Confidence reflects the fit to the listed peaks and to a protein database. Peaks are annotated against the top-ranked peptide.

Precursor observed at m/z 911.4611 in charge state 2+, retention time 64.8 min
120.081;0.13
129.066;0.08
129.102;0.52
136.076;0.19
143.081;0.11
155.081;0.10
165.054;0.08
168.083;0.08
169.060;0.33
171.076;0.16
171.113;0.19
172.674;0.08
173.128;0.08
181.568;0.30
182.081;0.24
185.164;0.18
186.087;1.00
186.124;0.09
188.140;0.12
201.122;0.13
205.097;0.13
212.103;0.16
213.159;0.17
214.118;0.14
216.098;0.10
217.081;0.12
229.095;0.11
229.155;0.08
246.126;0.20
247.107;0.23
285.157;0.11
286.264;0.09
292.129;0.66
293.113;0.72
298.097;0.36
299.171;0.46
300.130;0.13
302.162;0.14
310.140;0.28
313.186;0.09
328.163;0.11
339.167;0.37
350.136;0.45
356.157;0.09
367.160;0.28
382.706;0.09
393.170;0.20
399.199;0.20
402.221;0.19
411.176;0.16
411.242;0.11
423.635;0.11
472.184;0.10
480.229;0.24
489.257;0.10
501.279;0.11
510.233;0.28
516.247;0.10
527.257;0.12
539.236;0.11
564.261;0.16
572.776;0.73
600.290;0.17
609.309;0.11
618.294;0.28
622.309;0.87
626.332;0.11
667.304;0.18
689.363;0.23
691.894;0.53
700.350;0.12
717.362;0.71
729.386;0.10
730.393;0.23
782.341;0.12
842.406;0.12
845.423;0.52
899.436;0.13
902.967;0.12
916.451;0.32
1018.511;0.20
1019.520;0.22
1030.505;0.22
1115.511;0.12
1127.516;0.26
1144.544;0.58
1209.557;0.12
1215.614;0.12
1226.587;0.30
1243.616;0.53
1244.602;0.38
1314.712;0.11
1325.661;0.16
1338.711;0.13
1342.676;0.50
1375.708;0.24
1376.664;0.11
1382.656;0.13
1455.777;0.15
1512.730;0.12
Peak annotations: 136.076 Y immonium | 182.081 y1 | 292.129 y2-H2O | 293.113 y2-NH3 | 299.171 int(VQA) | 300.130 int(ANN) | 310.140 y2 | 313.186 int(NVV) | 328.163 int(NNV) | 350.136 y3-NH3 | 367.160 y3 | 399.199 int(ANNV) | 402.221 b3 | 489.257 b4 | 564.261 b10-NH3²⁺ | 572.776 b10²⁺ | 600.290 b5-H2O | 618.294 b5 | 622.309 b11²⁺ | 689.363 a6 | 717.362 b6 | 845.423 b7 | 899.436 b8-NH3 | 916.451 b8 | 1030.505 b9 | 1127.516 b10-NH3 | 1144.544 b10 | 1215.614 a11 | 1226.587 b11-NH3 | 1243.616 b11 | 1325.661 b12-NH3 | 1342.676 b12 | 1455.777 b13
Rank 1: KC[+57.0215]ISEVQANNVVLGQY - 99%
Modifications: carbamidomethylation on C2
Chemical formula: C78H128N22O26S
Theoretical neutral mass: 1820.9091 Da
Precursor mass error: -0.8 ppm
Matched intensity: 49%
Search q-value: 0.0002
Order not shown by the fragments: K1-I3

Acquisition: The origin of the sample is Homo sapiens. Cleavage enzyme: chymotrypsin. The measurements used Orbitrap Eclipse as the mass spectrometer and HCD for fragmentation.